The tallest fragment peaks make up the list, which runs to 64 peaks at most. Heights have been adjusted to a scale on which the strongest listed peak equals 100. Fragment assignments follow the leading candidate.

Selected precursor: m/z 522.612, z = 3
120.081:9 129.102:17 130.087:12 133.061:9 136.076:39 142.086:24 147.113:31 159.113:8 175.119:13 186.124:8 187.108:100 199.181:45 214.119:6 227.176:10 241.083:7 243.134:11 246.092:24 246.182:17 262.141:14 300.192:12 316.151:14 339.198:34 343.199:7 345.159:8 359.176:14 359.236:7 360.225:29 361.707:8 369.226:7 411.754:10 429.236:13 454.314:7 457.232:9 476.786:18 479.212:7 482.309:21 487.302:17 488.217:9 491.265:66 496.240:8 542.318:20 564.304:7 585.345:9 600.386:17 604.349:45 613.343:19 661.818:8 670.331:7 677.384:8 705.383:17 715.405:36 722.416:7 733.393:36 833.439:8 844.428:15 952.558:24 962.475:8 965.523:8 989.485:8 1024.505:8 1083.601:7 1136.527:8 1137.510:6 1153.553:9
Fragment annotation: y4 491.265, y5 604.349, a2 199.181, Imm-Y 136.076, y6 733.393, y1 147.113, y3 360.225, internal-MN 246.092, b4 542.318, y2 246.182, y1-H2O 129.102, b5 705.383, y7-NH3 844.428, internal-LMN 359.176, internal-K(+58.01)E 316.151, internal-LK(+58.01)E 429.236, internal-LK(+58.01) 300.192, y1-NH3 130.087, internal-EL 243.134, b2 227.176, internal-ELMN 488.217, y9 1153.553, y8 1024.505, y10-NH3++ 661.818, b6 833.439, b7 962.475, internal-NV-CO 186.124, internal-MNV 345.159, y9-NH3 1136.527, a5 677.384, y3-NH3 343.199, internal-K(+58.01)EY 479.212, y10++ 670.331, internal-NV 214.119
Rank 1: LLK(+58.01)EYQELMNVK - 0.75

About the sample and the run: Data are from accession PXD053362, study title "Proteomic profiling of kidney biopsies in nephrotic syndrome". organism=Homo sapiens. Sample conditions: material: laser-microdissected kidney biopsy tissue (FFPE); clinical group: idiopathic nephrotic syndrome. Enzymatic digestion was performed using trypsin. The spectra come from Orbitrap Exploris 480, and fragmentation was by HCD.